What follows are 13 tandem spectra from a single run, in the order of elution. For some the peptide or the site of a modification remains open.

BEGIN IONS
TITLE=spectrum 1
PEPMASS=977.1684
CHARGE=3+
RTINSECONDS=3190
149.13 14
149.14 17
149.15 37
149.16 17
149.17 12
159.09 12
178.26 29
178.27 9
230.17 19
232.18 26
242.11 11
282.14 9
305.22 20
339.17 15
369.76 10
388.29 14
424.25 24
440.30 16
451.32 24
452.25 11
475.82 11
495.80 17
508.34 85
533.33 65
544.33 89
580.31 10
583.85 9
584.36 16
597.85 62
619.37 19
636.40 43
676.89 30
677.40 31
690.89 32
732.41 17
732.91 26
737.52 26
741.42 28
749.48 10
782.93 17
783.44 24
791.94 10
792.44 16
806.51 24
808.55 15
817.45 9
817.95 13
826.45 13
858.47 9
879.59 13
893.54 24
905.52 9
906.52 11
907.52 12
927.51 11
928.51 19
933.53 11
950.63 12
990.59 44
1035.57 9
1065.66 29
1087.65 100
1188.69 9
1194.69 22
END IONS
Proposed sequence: (tmtpro)-K(tmtpro)ANAMLDEDEDERVDETALR selected as M+1
Posterior probability: 0.40
Annotation: 305.22 = cleaved tag, 676.89 = b7(2+), 677.40 = b7(2+) iso1, 732.41 = b8-H2O(2+), 732.91 = b8-H2O(2+) iso1, 737.52 = b1, 741.42 = b8(2+), 808.55 = b2

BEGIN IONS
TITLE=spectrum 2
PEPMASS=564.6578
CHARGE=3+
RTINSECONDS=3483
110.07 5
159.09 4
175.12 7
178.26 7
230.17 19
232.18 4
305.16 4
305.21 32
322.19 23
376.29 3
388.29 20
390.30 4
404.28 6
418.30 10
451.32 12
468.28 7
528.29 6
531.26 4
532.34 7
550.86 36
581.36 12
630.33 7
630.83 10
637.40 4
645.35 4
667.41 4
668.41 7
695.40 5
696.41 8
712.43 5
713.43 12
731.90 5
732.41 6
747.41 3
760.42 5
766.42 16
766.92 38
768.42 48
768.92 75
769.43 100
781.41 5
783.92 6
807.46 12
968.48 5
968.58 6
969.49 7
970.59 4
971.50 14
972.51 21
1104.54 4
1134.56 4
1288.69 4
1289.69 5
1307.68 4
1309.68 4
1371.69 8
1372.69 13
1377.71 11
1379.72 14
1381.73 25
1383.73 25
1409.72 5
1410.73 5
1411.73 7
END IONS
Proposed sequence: no peptide assigned

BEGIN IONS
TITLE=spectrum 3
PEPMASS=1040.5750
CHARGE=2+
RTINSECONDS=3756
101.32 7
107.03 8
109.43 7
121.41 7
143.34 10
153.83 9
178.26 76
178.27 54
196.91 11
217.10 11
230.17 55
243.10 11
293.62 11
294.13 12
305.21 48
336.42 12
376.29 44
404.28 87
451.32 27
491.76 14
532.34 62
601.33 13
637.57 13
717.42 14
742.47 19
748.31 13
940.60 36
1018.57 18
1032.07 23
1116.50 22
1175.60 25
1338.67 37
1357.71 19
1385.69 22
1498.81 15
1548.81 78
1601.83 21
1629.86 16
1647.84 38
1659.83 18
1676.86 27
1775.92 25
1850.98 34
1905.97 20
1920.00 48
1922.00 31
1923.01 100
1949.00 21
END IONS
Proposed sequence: (tmtpro)-VQPIYGGTNEIMK(tmtpro), carrying a sodium ion in place of a proton (+21.982 Da) at an undetermined site
Posterior probability: 0.90
Organism: Mus musculus
Annotation: 305.21 = cleaved tag, 376.29 = a1, 404.28 = b1, 451.32 = y1, 532.34 = b2, 742.47 = b4, 1032.07 = p-NH3(2+), 1175.60 = y8, 1338.67 = y9, 1357.71 = a10, 1385.69 = b10, 1498.81 = b11, 1548.81 = y11, 1659.83 = y12-NH3, 1676.86 = y12

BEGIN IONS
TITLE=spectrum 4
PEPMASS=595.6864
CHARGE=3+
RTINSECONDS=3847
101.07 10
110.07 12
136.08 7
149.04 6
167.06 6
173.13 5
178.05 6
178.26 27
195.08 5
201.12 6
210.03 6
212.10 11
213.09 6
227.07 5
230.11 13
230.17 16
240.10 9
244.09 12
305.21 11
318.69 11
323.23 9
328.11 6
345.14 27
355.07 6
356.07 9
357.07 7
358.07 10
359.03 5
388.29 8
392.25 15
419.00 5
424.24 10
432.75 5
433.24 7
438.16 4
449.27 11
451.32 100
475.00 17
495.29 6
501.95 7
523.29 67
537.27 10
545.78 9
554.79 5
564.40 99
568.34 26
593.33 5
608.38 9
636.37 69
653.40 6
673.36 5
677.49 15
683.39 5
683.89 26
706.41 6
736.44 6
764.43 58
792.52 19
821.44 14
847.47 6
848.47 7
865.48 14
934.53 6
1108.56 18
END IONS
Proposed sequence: (tmtpro)-SMLQTQDIIK(tmtpro)
Posterior probability: 0.99
Chemical formula: C66[13C]14H139N15[15N]4O23S
Theoretical neutral mass: 1784.0363 Da
Backbone bonds with an ion: 9 of 9
Organism: Mus musculus
Annotation: 101.07 = imm Q, 212.10 = int QT-H2O, 230.11 = int QT, 244.09 = int QD, 305.21 = cleaved tag, 345.14 = int TQD, 392.25 = b1, 451.32 = y1, 495.29 = a2, 523.29 = b2, 564.40 = y2, 608.38 = a3, 636.37 = b3, 677.49 = y3, 736.44 = a4, 764.43 = b4, 792.52 = y4, 847.47 = b5-H2O, 848.47 = b5-H2O iso1, 865.48 = b5, 1108.56 = b7

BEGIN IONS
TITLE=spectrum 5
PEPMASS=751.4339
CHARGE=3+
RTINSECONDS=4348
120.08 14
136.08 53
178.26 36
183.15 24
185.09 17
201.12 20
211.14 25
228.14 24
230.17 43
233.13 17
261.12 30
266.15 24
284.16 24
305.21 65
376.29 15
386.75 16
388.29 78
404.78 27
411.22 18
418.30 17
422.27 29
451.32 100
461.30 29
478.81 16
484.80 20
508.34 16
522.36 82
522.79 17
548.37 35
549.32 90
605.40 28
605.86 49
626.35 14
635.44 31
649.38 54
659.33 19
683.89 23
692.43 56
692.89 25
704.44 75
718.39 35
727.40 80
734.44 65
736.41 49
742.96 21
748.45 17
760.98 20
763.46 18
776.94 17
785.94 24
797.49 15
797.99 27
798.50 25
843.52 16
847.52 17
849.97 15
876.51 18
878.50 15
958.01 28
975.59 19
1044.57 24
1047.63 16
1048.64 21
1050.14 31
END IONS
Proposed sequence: K(tmtpro)PLEALYGYDYLAK(tmtpro)
Posterior probability: 0.90
Chemical formula: C95[13C]14H168N18[15N]4O28
Theoretical neutral mass: 2251.2750 Da
Backbone bonds with an ion: 7 of 13
Organism: Mus musculus
Annotation: 136.08 = imm Y, 305.21 = cleaved tag, 386.75 = b4(2+), 422.27 = b5(2+), 451.32 = y1, 478.81 = b6(2+), 522.36 = y2, 635.44 = y3, 798.50 = y4, 843.52 = b5

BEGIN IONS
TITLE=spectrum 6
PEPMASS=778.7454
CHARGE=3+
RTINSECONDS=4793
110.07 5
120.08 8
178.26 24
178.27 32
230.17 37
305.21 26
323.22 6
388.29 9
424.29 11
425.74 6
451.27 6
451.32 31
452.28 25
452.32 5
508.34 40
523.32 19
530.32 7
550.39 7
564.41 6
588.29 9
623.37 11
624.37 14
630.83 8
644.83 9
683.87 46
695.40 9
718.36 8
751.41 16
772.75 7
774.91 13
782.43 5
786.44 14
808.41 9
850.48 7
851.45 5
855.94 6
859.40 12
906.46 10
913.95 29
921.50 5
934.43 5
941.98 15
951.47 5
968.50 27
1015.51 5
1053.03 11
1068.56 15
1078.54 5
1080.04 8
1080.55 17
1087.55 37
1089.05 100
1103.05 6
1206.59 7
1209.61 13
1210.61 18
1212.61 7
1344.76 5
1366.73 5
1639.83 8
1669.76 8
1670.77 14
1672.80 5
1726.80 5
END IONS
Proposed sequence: not identified

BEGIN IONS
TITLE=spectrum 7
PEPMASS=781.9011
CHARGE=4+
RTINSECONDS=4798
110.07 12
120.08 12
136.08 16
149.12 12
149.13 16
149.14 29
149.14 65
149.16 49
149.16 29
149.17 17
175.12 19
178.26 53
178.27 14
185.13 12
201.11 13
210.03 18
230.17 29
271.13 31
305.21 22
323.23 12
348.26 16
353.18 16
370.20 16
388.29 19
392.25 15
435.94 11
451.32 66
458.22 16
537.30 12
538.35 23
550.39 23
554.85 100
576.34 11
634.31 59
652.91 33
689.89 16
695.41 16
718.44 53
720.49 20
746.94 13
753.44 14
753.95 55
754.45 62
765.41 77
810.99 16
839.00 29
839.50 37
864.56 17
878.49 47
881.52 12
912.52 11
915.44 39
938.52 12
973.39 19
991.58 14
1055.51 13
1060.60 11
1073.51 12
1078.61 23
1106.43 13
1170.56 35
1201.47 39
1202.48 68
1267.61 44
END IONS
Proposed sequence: (tmtpro)-EEIK(tmtpro)PVMALGM(ox)VPMC(cam)SYQMER selected as M+1
Posterior probability: 0.90
Chemical formula: C122[13C]14H225N29[15N]4O39S5
Theoretical neutral mass: 3122.5592 Da
Backbone bonds with an ion: 9 of 20
Organism: Mus musculus
Annotation: 136.08 = imm Y, 175.12 = y1, 305.21 = cleaved tag, 554.85 = b4(2+), 652.91 = b6(2+), 718.44 = b7(2+), 753.95 = b8(2+), 754.45 = b8(2+) iso1, 839.00 = b10(2+), 839.50 = b10(2+) iso1, 912.52 = b11(2+), 973.39 = y7, 1201.47 = y9, 1202.48 = y9 iso1

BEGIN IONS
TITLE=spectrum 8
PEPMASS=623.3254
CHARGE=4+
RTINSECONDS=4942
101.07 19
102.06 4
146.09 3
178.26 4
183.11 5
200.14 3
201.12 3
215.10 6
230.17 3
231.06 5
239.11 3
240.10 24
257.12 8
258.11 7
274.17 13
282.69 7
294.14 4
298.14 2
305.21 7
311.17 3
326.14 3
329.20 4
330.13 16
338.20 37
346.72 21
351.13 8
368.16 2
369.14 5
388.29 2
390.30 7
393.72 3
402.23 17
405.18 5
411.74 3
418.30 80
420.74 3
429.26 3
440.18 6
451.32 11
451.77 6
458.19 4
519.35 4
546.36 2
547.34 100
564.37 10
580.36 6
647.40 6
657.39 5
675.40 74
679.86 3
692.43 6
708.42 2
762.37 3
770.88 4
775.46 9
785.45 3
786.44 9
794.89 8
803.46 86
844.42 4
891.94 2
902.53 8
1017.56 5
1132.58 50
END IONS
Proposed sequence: (tmtpro)-LEQQVDDLEGSLEQEK(tmtpro) + a sodium ion in place of a proton (+21.982 Da) (site open)
Posterior probability: 0.90
Annotation: 101.07 = imm Q, 102.06 = imm E, 183.11 = int SL-H2O, 201.12 = int SL, 215.10 = int VD, 231.06 = int DD, 240.10 = int EQ-H2O, 257.12 = int QQ, 258.11 = int EQ, 305.21 = cleaved tag, 330.13 = int VDD, 390.30 = a1, 418.30 = b1, 451.32 = y1, 458.19 = int QVDD, 519.35 = a2, 547.34 = b2, 580.36 = y2, 647.40 = a3, 657.39 = b3-H2O, 675.40 = b3, 679.86 = y9(2+), 708.42 = y3, 775.46 = a4, 785.45 = b4-H2O, 786.44 = b4-NH3, 794.89 = y11(2+), 803.46 = b4, 844.42 = y12(2+), 902.53 = b5, 1017.56 = b6, 1132.58 = b7

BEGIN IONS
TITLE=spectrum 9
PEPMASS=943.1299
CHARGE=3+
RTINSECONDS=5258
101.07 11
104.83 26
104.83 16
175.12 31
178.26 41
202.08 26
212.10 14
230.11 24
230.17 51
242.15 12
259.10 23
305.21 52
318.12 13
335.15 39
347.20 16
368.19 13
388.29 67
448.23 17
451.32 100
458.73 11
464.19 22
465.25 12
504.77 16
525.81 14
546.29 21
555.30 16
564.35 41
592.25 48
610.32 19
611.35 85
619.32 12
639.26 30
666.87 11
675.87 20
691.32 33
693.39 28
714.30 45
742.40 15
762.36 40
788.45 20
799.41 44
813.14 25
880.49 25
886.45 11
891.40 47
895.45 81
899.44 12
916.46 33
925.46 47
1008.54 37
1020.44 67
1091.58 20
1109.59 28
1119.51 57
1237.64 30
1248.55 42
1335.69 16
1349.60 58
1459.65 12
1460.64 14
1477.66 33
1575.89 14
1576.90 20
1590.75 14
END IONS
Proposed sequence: K(tmtpro)MESDLTQLQTEVEEAVQEC(cam)R
Posterior probability: 0.98
Chemical formula: C110[13C]7H196N30[15N]2O44S2
Theoretical neutral mass: 2826.3700 Da
Backbone bonds with an ion: 18 of 20
Organism: Mus musculus
Annotation: 101.07 = imm Q, 175.12 = y1, 212.10 = int TQ-H2O, 230.11 = int TQ, 242.15 = int QL, 305.21 = cleaved tag, 318.12 = y2-NH3, 335.15 = y2, 347.20 = b3(2+), 448.23 = b5(2+), 464.19 = y3, 504.77 = b6(2+), 546.29 = b7-H2O(2+), 555.30 = b7(2+), 564.35 = b2, 592.25 = y4, 610.32 = b8-H2O(2+), 619.32 = b8(2+), 666.87 = b9-H2O(2+), 675.87 = b9(2+), 691.32 = y5, 693.39 = b3, 762.36 = y6, 891.40 = y7, 895.45 = b5, 1008.54 = b6, 1020.44 = y8, 1091.58 = b7-H2O, 1109.59 = b7, 1119.51 = y9, 1237.64 = b8, 1248.55 = y10, 1349.60 = y11, 1459.65 = y12-H2O, 1460.64 = y12-NH3, 1477.66 = y12, 1590.75 = y13

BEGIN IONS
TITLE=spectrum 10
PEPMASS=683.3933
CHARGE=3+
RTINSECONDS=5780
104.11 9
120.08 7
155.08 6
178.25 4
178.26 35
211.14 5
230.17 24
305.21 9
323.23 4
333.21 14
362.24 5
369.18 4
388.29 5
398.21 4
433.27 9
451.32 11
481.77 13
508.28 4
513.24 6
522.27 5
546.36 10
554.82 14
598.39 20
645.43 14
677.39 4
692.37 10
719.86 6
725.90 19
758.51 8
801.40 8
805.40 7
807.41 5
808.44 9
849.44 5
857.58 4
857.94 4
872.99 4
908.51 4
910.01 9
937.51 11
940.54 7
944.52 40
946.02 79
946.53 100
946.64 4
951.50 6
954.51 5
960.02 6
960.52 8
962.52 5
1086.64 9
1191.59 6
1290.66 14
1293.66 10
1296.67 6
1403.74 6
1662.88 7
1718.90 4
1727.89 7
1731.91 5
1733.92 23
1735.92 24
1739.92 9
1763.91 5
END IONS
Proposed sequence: (tmtpro)-GALVIVNDLGGDFK(tmtpro), carrying a sodium ion in place of a proton (+21.982 Da) at an undetermined site
Posterior probability: 0.90
Organism: Mus musculus
Annotation: 120.08 = imm F, 305.21 = cleaved tag, 362.24 = b1, 433.27 = b2, 451.32 = y1, 481.77 = y6(2+), 546.36 = b3, 598.39 = y2, 645.43 = b4, 677.39 = p-H2O(3+), 758.51 = b5, 849.44 = y5, 857.58 = b6, 944.52 = y6-H2O, 962.52 = y6, 1086.64 = b8, 1191.59 = y8, 1290.66 = y9, 1403.74 = y10

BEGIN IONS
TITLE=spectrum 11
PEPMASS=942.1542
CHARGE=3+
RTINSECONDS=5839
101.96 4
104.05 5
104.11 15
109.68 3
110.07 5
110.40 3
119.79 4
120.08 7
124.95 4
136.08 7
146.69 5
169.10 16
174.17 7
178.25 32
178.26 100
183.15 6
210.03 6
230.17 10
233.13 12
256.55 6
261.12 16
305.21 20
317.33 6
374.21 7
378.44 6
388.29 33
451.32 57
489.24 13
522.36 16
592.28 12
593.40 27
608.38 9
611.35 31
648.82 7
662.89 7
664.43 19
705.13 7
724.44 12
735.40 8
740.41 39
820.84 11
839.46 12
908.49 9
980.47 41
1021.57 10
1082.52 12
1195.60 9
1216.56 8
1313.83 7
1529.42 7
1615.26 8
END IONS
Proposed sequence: C(cam)FK(tmtpro)PALPYLDVDMMDIC(cam)K(tmtpro)
Posterior probability: 0.90
Chemical formula: C114[13C]14H204N24[15N]4O34S4
Theoretical neutral mass: 2823.4329 Da
Backbone bonds with an ion: 8 of 17
Annotation: 104.05 = imm M, 120.08 = imm F, 136.08 = imm Y, 305.21 = cleaved tag, 374.21 = int LPY, 451.32 = y1, 489.24 = int PYLD, 611.35 = y2, 724.44 = y3, 740.41 = b3, 839.46 = y4, 908.49 = b5, 1021.57 = b6, 1216.56 = y7

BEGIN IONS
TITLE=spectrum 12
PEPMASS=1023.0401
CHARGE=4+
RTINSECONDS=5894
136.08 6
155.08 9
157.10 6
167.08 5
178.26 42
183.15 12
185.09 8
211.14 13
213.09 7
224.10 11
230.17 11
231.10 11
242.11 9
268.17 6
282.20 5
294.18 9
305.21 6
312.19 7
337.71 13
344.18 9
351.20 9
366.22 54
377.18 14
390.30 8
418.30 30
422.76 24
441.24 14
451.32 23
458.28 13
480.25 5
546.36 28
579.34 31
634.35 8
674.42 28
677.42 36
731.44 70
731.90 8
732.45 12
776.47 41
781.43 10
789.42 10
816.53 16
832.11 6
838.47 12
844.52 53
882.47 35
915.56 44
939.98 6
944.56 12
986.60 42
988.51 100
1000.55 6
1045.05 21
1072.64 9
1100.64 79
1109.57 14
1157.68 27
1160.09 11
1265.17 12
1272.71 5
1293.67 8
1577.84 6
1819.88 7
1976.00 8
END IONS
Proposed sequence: (tmtpro)-LQQGLAAN(-nh3)P(ox)SGYGPLTELPDWSFADGRPAPPMK(tmtpro)
Posterior probability: 0.25
Also possible: (tmtpro)-LQQGLAAN(-nh3)PSGYGP(ox)LTELPDWSFADGRPAPPMK(tmtpro) (prob. 0.10)
Same sequence; the site is what is uncertain.
Annotation, taking the likeliest candidate: 136.08 = imm Y, 155.08 = int GP, 183.15 = int PL-CO, 185.09 = int PD-CO, 211.14 = int PL, 213.09 = int PD, 231.10 = int TE, 268.17 = int GPL, 294.18 = int PLT-H2O, 305.21 = cleaved tag, 312.19 = int PLT, 344.18 = int LTE, 390.30 = a1, 418.30 = b1, 441.24 = int PLTE, 451.32 = y1, 546.36 = b2, 579.34 = y8(2+), 674.42 = b3, 731.44 = b4, 776.47 = y4, 789.42 = y12(2+), 816.53 = a5, 844.52 = b5, 882.47 = y13(2+), 915.56 = b6, 939.98 = y14(2+), 944.56 = y6, 986.60 = b7, 988.51 = y15(2+), 1045.05 = y16(2+), 1109.57 = y17(2+), 1157.68 = y8, 1160.09 = y18(2+), 1265.17 = y20(2+), 1272.71 = y9, 1293.67 = y21(2+), 1577.84 = y12, 1976.00 = y15

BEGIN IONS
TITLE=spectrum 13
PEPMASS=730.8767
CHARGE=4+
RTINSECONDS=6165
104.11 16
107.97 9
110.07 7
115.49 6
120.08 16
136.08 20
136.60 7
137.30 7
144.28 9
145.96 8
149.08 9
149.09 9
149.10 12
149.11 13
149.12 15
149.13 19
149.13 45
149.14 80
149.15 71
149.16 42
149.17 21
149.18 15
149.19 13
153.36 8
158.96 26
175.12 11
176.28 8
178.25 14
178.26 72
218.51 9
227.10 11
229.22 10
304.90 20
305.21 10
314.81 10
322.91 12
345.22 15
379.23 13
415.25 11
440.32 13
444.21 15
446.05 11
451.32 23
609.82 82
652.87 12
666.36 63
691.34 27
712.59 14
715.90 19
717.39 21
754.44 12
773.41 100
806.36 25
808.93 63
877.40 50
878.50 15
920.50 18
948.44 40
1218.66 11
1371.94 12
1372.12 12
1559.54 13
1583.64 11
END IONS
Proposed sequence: (tmtpro)-ERESLNANIVDAINQAADC(cam)WGIR selected as M+1
Posterior probability: 0.98
Chemical formula: C117[13C]7H200N36[15N]2O41S
Theoretical neutral mass: 2918.4629 Da
Backbone bonds with an ion: 11 of 22
Organism: Mus musculus
Annotation: 175.12 = y1, 305.21 = cleaved tag, 345.22 = y3, 444.21 = int ESLN, 609.82 = b8(2+), 666.36 = b9(2+), 691.34 = y5, 715.90 = b10(2+), 773.41 = b11(2+), 806.36 = y6, 808.93 = b12(2+), 877.40 = y7, 948.44 = y8

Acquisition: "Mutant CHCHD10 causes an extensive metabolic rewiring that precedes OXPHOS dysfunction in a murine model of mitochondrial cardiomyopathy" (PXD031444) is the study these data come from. The sample comes from Mus musculus. Recorded for this sample: material: heart. enzyme=trypsin. Instrument: Orbitrap Fusion Lumos, HCD.